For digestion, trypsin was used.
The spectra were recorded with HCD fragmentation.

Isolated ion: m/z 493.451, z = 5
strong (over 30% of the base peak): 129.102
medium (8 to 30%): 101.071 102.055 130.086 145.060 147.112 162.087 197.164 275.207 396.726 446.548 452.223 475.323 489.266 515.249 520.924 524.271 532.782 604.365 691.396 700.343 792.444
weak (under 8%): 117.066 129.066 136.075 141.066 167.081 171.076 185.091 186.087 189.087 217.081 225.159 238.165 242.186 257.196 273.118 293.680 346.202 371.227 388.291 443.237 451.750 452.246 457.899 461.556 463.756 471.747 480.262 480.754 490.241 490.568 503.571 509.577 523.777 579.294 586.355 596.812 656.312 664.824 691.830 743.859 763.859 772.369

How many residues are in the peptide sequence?
23 amino acid residues.

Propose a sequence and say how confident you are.
KIEGKDEKNDNGASGQTSESIKK (confident)

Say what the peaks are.
y1-H2O (129.102) | y6 (691.396) | imm(Q) (101.071) | y4 (475.323) | y5 (604.365) | y2 (275.207) | y7 (792.444) | y1 (147.112) | y10^2 (532.782) | imm(E) (102.055) | int(SG) (145.060) | y1-NH3 (130.086) | y7^2 (396.726) | y10-NH3^2 (524.271) | y9^2 (489.266) | b15^3 (515.249) | b13^2 (700.343) | b10^2 (579.294) | int(GA) (129.066) | int(GQ) (186.087) | b2 (242.186) | y6^2 (346.202) | b15^2 (772.369) | int(SE) (217.081) | b13-NH3^2 (691.830) | int(SGQ) (273.118) | int(TS) (189.087) | y5-H2O (586.355) | b12-NH3^2 (656.312) | y10-H2O^2 (523.777) | y8-NH3^2 (452.246) | b12^2 (664.824) | y3 (388.291) | y4^2 (238.165) | int(TS-H2O) (171.076) | y2-H2O (257.196) | y12^2 (596.812) | b14^2 (743.859) | b2-NH3 (225.159) | int(SG-CO) (117.066) | y8-H2O^2 (451.750) | b3 (371.227) | b15-NH3^2 (763.859) | y9-NH3^2 (480.754) | y5-H2O^2 (293.680) | y9-H2O^2 (480.262)

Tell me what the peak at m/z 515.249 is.
m/z 515.249 = b15^3; the first 15 residues (KIEGKDEKNDNGASG), charge 3+.

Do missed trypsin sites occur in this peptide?
Missed after K1, K5, K8 and K22; count 4.

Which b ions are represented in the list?
b2, b3, b10, b12, b13, b14 and b15.